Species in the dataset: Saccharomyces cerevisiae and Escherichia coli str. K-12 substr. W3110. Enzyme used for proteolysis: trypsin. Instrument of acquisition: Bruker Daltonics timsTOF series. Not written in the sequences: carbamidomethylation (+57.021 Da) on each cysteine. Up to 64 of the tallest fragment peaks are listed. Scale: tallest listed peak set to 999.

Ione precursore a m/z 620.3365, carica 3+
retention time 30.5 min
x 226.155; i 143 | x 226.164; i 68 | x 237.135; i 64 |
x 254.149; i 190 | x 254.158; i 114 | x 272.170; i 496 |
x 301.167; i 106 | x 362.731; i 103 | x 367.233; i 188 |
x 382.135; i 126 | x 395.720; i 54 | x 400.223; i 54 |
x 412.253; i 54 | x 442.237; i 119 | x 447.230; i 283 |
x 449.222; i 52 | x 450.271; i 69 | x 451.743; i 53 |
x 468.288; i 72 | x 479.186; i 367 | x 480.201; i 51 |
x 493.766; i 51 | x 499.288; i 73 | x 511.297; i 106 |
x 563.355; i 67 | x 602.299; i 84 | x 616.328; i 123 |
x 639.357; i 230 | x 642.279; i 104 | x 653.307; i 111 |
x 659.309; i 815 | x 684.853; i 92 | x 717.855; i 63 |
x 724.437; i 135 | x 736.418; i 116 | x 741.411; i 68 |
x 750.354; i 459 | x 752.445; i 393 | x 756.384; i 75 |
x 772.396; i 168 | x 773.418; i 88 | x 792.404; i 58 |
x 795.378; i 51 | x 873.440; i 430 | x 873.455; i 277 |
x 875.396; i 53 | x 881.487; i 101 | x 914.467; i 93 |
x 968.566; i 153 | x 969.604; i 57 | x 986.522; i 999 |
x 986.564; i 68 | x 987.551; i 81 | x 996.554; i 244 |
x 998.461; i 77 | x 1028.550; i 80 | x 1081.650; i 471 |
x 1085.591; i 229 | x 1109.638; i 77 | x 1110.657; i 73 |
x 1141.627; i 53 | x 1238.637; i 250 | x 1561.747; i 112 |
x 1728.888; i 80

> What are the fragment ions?
y2 +PR at 272.170, y5 +HED at 653.307, y6 +P at 750.354, b3 +GSR at 301.167, b5 +PI at 511.297, b6 +Q at 639.357, b7 +L at 752.445, b9 +PF at 996.554, b10 +I at 1109.638, a9 at 968.566, a10 at 1081.650, internal HED at 382.135, internal PHED at 479.186

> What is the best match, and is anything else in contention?
1) GSRPIQLPFIPHEDPR [99%]

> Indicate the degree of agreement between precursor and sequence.
Theory gives m/z 620.3356; the error is then +1.5 ppm.